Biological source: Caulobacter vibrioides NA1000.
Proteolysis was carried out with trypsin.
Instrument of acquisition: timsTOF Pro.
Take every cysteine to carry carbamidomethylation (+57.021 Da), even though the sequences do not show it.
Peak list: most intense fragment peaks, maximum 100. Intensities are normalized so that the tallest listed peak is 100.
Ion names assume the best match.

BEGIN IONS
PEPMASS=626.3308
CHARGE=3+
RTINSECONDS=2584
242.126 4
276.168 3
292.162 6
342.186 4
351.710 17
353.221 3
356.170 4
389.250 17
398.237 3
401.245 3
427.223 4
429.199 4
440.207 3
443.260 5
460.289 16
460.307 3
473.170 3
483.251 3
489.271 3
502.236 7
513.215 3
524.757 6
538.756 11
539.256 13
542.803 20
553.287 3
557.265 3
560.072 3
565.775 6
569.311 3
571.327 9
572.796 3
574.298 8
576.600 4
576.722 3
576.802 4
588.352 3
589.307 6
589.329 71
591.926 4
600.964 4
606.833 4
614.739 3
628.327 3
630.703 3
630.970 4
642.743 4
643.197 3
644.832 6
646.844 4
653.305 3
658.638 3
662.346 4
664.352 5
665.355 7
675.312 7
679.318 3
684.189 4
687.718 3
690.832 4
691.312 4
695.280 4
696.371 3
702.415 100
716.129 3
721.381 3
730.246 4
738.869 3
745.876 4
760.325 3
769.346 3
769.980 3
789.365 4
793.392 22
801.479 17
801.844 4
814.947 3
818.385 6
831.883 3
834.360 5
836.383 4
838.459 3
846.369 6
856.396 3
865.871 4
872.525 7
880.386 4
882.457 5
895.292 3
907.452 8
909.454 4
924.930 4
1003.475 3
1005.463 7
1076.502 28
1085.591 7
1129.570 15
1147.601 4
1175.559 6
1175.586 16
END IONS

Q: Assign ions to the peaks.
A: y2 +TR 276.17, y3 +I 389.25, y4 +A 460.29, y5 +E 589.33, y6 +L 702.42, y6²⁺ 351.71, y7 +V 801.48, y7²⁺ 401.25, y8 +A 872.53, y10²⁺ +PD 542.80, b2 +YK 292.16, b5 +LQM 664.35, b6 +E 793.39, b8 +PD 1005.46, b9 +A 1076.50, b9²⁺ 538.76, b10 +V 1175.59, b11²⁺ +L 644.83, y4-NH3 443.26, y5-H2O 571.33, MEPD internal 473.17, LQME internal 502.24, b9²⁺ isotope 539.26

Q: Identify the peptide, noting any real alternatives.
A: YKLQMEPDAVLEAITR
Estimated confidence: near certain, 99%

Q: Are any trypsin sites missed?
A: No cut occurred after K2, so the count is 1.